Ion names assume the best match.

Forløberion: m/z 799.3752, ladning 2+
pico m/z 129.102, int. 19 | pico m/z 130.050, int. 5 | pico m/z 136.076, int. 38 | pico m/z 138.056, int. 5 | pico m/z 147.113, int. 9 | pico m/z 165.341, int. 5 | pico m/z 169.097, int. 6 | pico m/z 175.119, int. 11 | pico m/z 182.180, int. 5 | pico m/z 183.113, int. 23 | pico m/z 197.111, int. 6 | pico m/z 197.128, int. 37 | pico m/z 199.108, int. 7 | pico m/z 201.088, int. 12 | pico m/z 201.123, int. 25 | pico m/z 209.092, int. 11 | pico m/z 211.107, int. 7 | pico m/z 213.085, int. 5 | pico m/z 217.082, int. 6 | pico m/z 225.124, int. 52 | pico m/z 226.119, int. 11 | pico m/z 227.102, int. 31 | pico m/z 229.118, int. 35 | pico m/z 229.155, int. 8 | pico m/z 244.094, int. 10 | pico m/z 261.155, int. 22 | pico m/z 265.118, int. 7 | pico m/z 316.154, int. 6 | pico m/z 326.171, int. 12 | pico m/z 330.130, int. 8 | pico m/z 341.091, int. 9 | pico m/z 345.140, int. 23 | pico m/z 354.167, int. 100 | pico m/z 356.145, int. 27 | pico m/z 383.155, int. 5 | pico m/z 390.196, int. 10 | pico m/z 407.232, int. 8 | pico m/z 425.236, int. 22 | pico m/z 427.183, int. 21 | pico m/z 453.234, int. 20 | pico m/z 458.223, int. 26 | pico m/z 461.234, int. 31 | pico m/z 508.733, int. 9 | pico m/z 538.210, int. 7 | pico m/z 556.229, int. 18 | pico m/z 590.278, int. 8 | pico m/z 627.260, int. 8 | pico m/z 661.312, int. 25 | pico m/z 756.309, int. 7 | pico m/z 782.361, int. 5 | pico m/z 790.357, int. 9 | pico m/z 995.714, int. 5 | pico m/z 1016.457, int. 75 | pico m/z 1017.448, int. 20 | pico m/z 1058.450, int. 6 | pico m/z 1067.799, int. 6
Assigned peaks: 147.113 y1 +K, 261.155 y2 +N, 390.196 y3 +E, 461.234 y4 +A, 590.278 y5 +E, 661.312 y6 +A, 790.357 y7 +E, 1016.457 y9 +PE, 508.733 y9 2+, 225.124 b2 +[Gln->pyro-Glu]-QL, 354.167 b3 +E, 453.234 b4 +V, 129.102 y1-H2O, 197.128 a2, 326.171 a3, 425.236 a4, 199.108 int. EP-CO, 201.088 int. EA, 201.123 int. EV-CO, 209.092 int. EP-H2O, 211.107 int. EV-H2O, 227.102 int. EP, 229.118 int. EV, 244.094 int. EN, 330.130 int. EEA, 356.145 int. EPE, 427.183 int. PEEA, 556.229 int. PEEAE, 627.260 int. PEEAEA
Proposed peptide: [Gln->pyro-Glu]-QLEVEPEEAEAENK
Confidence in the match: 99%
PTMs: cyclisation to pyroglutamate on the N-terminus; Theoretical neutral mass: 1596.7155 Da; Precursor error: +12.7 ppm; Intensity explained: 71%; Bonds covered: 11 of 13; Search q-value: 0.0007; Protein match: Lon protease homolog, mitochondrial (LONP1, A0ABI7ZML1); Location: 220-233; Protein's organism: Felis catus

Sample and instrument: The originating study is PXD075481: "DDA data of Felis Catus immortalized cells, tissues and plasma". Organism(s): Felis catus. Tissue homogenized in 8 M urea, reduced (TCEP), alkylated (iodoacetamide), trypsin digested, C18 cleaned; nanoLC DDA on Q Exactive HF, mostly 4 h gradients, three replicate runs per tissue. The sample: material: brain tissue; health: healthy. Digested with trypsin. Fragment spectra were generated by HCD and measured on Q Exactive HF.